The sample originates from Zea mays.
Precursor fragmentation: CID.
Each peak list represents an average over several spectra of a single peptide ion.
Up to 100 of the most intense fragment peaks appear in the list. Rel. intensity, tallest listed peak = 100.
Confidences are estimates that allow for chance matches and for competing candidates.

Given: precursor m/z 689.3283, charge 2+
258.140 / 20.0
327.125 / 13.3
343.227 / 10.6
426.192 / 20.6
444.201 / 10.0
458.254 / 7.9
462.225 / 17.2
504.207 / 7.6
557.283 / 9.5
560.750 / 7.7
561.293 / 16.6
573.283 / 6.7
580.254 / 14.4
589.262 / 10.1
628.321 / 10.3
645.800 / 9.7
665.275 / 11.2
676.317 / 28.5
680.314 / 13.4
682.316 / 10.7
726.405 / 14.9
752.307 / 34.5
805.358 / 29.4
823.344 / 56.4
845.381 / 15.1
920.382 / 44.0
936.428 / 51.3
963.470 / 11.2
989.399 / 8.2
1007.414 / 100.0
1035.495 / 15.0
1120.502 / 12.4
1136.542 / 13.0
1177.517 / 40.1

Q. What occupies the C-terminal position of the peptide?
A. R = arginine.

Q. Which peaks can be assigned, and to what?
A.
462.225	y4
561.293	y5
676.317	y6
805.358	y7
920.382	y8
1007.414	y9
504.207	y9^2+
1120.502	y10
560.750	y10^2+
1177.517	y11
589.262	y11^2+
645.800	y12^2+
258.140	b3
458.254	b5
573.283	b6
989.399	y9-H2O
580.254	y11-H2O^2+
680.314	parent-H2O^2+

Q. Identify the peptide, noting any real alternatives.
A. SLGLSDEDVEASR [confident, 99%]

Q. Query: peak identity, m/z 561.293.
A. m/z 561.293 is labelled y5, which refers to the last 5 residues (VEASR), charge 1+.

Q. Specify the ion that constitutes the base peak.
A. What appears at m/z 1007.414 is y9, namely the last 9 residues (SDEDVEASR), charge 1+.